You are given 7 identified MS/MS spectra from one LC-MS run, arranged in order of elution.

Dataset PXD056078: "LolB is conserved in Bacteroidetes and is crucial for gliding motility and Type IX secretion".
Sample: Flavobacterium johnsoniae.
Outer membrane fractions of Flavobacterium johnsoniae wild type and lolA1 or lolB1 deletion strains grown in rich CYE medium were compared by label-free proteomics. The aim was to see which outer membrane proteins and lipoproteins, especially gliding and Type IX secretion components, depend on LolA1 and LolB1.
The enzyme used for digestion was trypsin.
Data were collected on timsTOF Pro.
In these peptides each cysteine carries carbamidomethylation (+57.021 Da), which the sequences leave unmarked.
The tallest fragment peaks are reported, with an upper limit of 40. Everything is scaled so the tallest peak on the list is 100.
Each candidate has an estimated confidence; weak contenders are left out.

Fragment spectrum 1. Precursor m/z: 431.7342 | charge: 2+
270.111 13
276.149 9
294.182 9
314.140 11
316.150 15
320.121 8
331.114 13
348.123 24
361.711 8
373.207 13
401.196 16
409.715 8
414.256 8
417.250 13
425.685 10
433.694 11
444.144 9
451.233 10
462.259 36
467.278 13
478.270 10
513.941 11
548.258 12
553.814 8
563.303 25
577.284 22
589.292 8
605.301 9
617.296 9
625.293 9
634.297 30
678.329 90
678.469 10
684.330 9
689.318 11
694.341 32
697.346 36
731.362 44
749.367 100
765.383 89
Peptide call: IATDLSDK (prob. 90%)
Theoretical neutral mass: 861.4444 Da
Order taken from the database: L5-K8
Matched peaks:
ion	m/z
int. DLS	316.150
a4+	373.207
b4+	401.196
y4+	462.259
y5+	577.284
y6+	678.329
y7-H2O+	731.362
y7+	749.367
Likely co-fragmented peptide: VAMSEVTK, charge 2, m/z 432.73; its peaks: y5+ 563.303, b6+ 617.296, y6+ 694.341, y7+ 765.383

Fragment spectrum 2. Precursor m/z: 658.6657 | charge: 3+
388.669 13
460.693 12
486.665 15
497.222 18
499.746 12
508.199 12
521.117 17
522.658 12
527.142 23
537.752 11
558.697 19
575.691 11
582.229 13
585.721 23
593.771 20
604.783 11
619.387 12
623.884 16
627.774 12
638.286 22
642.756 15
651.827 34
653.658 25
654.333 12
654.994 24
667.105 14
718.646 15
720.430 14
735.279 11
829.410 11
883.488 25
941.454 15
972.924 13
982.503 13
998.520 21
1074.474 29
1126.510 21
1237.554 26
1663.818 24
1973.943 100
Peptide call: QALKGDESFDYTSGSIKK (prob. 90%)
Theoretical neutral mass: 1972.9742 Da
Order taken from the database: Q1-S8, S13-K18
Matched peaks:
ion	m/z
b10-NH3++	537.752
y6+	619.387
b11++	627.774
y7+	720.430
b8+	829.410
y8+	883.488
y9+	998.520
b10-NH3+	1074.474
b11-NH3+	1237.554

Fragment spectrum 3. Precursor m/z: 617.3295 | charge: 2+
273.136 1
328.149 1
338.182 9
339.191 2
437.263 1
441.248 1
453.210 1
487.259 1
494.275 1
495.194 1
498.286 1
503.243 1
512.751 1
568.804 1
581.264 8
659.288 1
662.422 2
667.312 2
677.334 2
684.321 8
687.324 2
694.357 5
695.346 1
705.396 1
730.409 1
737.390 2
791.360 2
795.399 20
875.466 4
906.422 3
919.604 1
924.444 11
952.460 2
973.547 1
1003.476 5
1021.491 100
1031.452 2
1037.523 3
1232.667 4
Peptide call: VIPETLQDYR (prob. 99%)
Theoretical neutral mass: 1232.6401 Da
Order taken from the database: V1-I2, Y9-R10
Matched peaks:
ion	m/z
int. PET	328.149
y2+	338.182
y3+	453.210
y4+	581.264
y5-NH3+	677.334
int. PETLQD	684.321
y5+	694.357
y6+	795.399
y7-H2O+	906.422
y7+	924.444
y8-H2O+	1003.476
y8+	1021.491

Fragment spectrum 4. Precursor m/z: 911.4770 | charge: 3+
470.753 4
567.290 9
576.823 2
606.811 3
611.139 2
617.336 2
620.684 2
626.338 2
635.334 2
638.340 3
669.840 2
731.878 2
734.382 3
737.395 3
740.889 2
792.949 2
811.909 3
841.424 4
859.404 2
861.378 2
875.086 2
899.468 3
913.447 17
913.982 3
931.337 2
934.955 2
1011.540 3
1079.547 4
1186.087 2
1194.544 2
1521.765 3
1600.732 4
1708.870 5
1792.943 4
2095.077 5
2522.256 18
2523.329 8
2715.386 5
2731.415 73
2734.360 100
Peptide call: LPHNIDLHAVTGPGGGATSSLVAPGHEK (prob. 90%)
Theoretical neutral mass: 2731.4042 Da
Order taken from the database: L1-P2, H3-I5, D6-H8, G12-T18, S19-L21, P24-K28
Matched peaks:
ion	m/z
b8++	470.753
y5+	567.290
b12-NH3++	626.338
b15-NH3++	731.878
y7+	737.395
y18++	811.909
y26+++	841.424
b9+	1011.540
y23++	1079.547
y17+	1521.765
b18+	1708.870
y20+	1792.943
b22+	2095.077
y26+	2522.256

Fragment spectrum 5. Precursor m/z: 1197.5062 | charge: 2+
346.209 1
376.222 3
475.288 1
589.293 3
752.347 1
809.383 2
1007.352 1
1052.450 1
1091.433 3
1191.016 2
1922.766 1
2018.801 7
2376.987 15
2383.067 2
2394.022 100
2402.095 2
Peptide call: LVYVCDNNTDFEDGYENAQK (prob. 90%)
Theoretical neutral mass: 2393.0118 Da
Order taken from the database: L1-V2, C5-D13, E16-N17, A18-K20
Matched peaks:
ion	m/z
y3+	346.209
b3+	376.222
b4+	475.288
y5+	589.293
y6+	752.347
y7+	809.383
y18++	1091.433
y17+	2018.801
precursor+	2394.022

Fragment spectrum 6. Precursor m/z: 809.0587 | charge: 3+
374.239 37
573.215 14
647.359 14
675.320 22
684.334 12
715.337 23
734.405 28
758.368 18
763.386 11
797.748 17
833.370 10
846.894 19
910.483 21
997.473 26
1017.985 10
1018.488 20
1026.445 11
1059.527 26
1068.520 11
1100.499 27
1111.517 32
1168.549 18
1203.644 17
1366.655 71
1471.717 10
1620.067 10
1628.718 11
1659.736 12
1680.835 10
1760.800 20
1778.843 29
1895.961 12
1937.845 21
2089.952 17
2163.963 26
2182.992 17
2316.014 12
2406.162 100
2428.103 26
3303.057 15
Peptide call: IIFLCSPNNPTGNSFSDESVVK (prob. 90%)
Theoretical neutral mass: 2424.1631 Da
Order taken from the database: I1-F3, L4-C5, P7-N9, P10-T11, S14-F15, S16-K22
Matched peaks:
ion	m/z
b3+	374.239
b5+	647.359
y13-NH3++	675.320
b6+	734.405
y7+	763.386
y9+	997.473
b9+	1059.527
y10+	1111.517
y11+	1168.549
y13+	1366.655
y17-H2O+	1760.800
y17+	1778.843

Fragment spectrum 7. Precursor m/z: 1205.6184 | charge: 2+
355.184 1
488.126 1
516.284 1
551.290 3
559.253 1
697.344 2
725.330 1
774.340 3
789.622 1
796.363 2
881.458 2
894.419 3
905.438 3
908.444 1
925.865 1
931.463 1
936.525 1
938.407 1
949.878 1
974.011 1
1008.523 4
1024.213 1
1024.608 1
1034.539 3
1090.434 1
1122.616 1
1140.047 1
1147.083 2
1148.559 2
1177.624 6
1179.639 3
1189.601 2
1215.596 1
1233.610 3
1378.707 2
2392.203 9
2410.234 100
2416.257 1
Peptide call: NEVFTSNIQTVGLLVDETQFR (prob. 90%)
Theoretical neutral mass: 2409.2176 Da
Order taken from the database: N1-V3, F4-I8, Q9-V11, G12-L14, V15-E17, T18-R21
Matched peaks:
ion	m/z
y4+	551.290
b7-H2O+	774.340
y7+	894.419
b8+	905.438
y18++	1034.539
y10+	1177.624
b11-H2O+	1215.596
b11+	1233.610
precursor+	2410.234